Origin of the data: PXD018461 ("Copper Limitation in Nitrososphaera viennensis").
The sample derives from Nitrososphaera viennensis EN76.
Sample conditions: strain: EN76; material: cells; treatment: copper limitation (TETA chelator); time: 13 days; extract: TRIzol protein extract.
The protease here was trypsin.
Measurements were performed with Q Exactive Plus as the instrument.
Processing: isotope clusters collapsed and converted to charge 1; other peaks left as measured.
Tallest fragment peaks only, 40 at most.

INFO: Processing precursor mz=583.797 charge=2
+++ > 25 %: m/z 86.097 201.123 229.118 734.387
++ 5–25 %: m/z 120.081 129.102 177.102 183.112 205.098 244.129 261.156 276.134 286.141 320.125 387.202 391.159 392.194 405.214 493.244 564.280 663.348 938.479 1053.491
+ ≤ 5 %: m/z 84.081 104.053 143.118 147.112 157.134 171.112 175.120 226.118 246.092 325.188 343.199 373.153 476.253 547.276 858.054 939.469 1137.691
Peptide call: LDGFAVATMNK (confident, 99%)
Modifications: none | Chemical formula: C51H83N13O16S | Theoretical neutral mass: 1165.5801 Da | Intensity explained: 89% | Backbone bonds with an ion: 10 of 10 | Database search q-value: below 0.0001 | From protein: Adenosylhomocysteinase (ahcY1, A0A060HIF9)
Peak labels: immonium K-NH3 at 84.081, immonium L/I at 86.097, immonium M at 104.053, immonium F at 120.081, y1-H2O at 129.102, int AV-CO at 143.118, y1 at 147.112, int AV at 171.112, int GF-CO at 177.102, a2 at 201.123, int GF at 205.098, b2 at 229.118, y2-NH3 at 244.129, int MN at 246.092, y2 at 261.156, int GFA at 276.134, b3 at 286.141, int DGF at 320.125, int AVAT at 343.199, int DGFA at 391.159, y3 at 392.194, y4 at 493.244, y5 at 564.280, y6 at 663.348, y7 at 734.387, y9 at 938.479, y10 at 1053.491